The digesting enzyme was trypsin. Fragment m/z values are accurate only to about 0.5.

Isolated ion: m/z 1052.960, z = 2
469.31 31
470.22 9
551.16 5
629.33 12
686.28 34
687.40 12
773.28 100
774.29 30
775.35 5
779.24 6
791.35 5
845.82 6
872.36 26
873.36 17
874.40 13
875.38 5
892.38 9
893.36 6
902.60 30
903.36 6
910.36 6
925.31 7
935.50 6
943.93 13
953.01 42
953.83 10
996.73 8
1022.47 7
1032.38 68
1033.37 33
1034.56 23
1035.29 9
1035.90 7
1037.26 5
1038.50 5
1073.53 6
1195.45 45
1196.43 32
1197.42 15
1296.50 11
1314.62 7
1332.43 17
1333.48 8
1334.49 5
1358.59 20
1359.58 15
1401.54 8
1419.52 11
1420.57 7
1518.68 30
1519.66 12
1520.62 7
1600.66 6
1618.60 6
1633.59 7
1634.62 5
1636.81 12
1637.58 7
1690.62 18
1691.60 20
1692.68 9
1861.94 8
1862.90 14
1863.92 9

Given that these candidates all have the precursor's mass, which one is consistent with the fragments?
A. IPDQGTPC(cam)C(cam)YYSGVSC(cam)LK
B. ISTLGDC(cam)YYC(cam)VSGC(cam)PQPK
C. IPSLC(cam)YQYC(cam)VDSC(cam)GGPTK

B

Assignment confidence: 99%
Labelled peaks: 469.31: y4, 629.33: y5 +C(cam), 686.28: y6 +G, 773.28: y7 +S, 872.36: y8 +V, 1032.38: y9 +C(cam), 1195.45: y10 +Y, 1358.59: y11 +Y, 1518.68: y12 +C(cam), 1633.59: y13 +D, 1690.62: y14 +G, 845.82: y14^2, 902.60: y15^2 +L, 953.01: y16^2 +T, 910.36: b8, 1073.53: b9 +Y, 1332.43: b11 +C(cam)V, 1419.52: b12 +S, 943.93: y16-H2O^2, 892.38: b8-H2O, 1314.62: b11-H2O, 1401.54: b12-H2O, 1618.60: b14-H2O, 470.22: y4+i, 687.40: y6+i, 774.29: y7+i, 873.36: y8+i, 893.36: b8-H2O+i, 1033.37: y9+i, 1196.43: y10+i, 1333.48: b11+i, 1359.58: y11+i, 1420.57: b12+i, 1519.66: y12+i, 1634.62: y13+i, 1691.60: y14+i